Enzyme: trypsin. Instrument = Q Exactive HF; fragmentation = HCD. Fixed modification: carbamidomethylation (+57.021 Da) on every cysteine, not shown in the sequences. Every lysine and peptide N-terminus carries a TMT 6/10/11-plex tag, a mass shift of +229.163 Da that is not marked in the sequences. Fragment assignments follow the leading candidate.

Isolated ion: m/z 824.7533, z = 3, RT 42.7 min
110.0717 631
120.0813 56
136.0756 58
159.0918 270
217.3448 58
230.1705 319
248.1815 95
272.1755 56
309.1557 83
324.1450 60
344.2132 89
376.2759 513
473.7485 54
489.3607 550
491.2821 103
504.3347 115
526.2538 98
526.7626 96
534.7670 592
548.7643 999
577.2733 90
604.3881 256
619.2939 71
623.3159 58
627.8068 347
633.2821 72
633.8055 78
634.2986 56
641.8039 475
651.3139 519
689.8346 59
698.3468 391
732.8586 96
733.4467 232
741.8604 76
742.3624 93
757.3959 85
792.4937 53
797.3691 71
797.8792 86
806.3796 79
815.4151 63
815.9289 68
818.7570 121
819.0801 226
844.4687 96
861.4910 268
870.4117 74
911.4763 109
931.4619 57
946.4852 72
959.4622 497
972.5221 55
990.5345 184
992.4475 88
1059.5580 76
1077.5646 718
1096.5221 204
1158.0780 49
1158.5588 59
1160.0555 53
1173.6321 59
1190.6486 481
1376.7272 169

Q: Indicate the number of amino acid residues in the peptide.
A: 16 residues.

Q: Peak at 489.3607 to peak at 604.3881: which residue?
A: Delta = 115.0274; match: aspartate (D) (residue mass 115.0269).

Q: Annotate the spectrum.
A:
y(1) +K	376.28
y(2) +I	489.36
y(3) +D	604.39
y(5) +QE	861.49
y(6) +E	990.53
y(7) +S	1077.56
y(8) +L	1190.65
y(9) +W	1376.73
y(10)^2+ +H	757.40
y(13)^2+ +PPN	911.48
b(1) +N	344.21
b(2) +F	491.28
b(3) +C	651.31
b(6) +PPN	959.46
b(7) +H	1096.52
b(7)^2+	548.76
b(8)^2+ +W	641.80
b(9)^2+ +L	698.35
b(10)^2+ +S	741.86
b(11)^2+ +E	806.38
b(12)^2+ +Q	870.41
b(14)^2+ +ED	992.45
y(5)-NH3	844.47
y(6)-H2O	972.52
y(7)-H2O	1059.56
y(8)-NH3	1173.63
b(9)-NH3^2+	689.83
b(10)-H2O^2+	732.86
a(3)	623.32
a(6)	931.46
parent-NH3^3+	819.08
int(PPN)	309.16
int(HW)	324.15
H immonium	110.07
F immonium	120.08
W immonium	159.09
tag ion	230.17
b(10)^2+ isotope	742.36

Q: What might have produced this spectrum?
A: NFCPPNHWLSEQEDIK (confidence 0.99)

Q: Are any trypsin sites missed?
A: There are none.